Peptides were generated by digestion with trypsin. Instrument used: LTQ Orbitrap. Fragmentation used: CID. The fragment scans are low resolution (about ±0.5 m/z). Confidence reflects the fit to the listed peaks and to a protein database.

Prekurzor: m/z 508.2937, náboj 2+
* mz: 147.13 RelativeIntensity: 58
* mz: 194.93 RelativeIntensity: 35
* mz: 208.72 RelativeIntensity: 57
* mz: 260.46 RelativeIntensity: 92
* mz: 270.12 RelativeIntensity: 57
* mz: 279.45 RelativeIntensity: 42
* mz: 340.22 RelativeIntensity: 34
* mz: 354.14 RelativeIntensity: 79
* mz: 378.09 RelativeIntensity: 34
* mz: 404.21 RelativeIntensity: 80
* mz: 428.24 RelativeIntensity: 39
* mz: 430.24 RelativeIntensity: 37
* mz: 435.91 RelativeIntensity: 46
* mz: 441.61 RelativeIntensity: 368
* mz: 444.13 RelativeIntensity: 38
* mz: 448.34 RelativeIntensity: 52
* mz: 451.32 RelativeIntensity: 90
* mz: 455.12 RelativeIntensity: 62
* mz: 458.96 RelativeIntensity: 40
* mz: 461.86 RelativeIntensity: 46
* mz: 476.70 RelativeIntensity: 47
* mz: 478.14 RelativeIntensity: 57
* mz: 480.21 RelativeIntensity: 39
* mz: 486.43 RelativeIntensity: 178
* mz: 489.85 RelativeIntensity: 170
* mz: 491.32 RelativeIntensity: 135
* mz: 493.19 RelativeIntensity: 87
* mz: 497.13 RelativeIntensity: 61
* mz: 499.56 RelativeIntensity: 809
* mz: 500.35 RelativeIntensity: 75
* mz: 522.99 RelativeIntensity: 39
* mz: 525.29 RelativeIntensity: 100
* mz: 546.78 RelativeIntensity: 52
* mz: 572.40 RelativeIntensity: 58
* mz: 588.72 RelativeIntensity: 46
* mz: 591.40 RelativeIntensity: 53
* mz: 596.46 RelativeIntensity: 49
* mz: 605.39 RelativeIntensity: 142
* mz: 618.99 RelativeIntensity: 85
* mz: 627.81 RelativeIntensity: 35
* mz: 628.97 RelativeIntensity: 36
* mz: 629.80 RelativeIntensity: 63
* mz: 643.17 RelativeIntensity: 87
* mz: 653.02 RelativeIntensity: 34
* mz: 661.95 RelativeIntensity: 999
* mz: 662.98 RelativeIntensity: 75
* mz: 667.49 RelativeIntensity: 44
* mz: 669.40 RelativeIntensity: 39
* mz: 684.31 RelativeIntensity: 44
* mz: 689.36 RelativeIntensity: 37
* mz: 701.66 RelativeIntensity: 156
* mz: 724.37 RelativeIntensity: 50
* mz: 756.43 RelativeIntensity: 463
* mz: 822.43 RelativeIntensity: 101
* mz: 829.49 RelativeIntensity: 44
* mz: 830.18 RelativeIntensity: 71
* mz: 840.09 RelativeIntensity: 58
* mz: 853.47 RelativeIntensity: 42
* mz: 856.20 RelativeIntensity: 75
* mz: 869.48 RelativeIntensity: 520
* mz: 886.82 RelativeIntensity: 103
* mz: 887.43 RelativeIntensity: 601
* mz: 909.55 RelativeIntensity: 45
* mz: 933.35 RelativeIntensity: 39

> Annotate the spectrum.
{"y1": 147.13, "y2": 260.46, "y6": 701.66, "y8": 887.43, "b5": 572.40, "b6": 643.17, "b7": 756.43, "b8": 869.48, "y6-NH3": 684.31, "precursor-H2O^2": 499.56}

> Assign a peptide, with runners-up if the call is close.
KGEQEALIK
Conf.: 99%

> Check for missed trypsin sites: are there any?
1 skipped, after K1.

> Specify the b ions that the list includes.
b5, b6, b7 and b8.